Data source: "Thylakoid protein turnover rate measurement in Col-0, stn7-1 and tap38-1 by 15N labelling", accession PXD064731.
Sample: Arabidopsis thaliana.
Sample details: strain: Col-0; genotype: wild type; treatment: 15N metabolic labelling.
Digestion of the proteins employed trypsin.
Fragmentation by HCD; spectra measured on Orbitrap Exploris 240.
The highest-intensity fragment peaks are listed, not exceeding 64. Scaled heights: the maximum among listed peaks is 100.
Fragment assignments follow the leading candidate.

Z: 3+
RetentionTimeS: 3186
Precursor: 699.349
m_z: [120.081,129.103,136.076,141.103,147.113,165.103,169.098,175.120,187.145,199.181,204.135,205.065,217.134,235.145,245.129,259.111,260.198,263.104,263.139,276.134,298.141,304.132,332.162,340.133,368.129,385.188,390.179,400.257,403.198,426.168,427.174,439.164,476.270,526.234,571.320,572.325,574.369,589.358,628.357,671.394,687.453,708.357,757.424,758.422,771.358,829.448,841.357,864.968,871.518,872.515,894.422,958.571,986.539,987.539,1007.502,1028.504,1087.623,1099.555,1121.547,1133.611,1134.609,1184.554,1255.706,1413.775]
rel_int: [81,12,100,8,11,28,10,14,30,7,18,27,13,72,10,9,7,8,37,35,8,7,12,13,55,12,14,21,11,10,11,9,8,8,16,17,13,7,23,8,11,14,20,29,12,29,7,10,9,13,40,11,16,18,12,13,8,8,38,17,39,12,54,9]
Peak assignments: {"175.120": "y1+", "574.369": "y5+", "687.453": "y6+", "958.571": "y9+", "1087.623": "y10+", "1255.706": "y12+", "628.357": "y12++", "1413.775": "y14+", "829.448": "y16++", "864.968": "y17++", "205.065": "b2+", "368.129": "b3+", "439.164": "b4+", "841.357": "b8+", "571.320": "y11-NH3++", "304.132": "b3-CH4SO+", "340.133": "a3+", "298.141": "int. PAE", "332.162": "int. YAP", "400.257": "int. SALK", "403.198": "int. APFS", "120.081": "imm F", "136.076": "imm Y"}
Possible peptides: {"M[+15.9949]GYAPFSAPAEEAAISALKR": "highly likely, 90%"}
PTMs: oxidation on M1 | Monoisotopic mass: 2095.0408 Da | Observed mass: 2095.025 Da | Order not fixed by the main ion series: M1-G2, P5-F6, S7-A8, P9-A10, E12-A14, S16-K19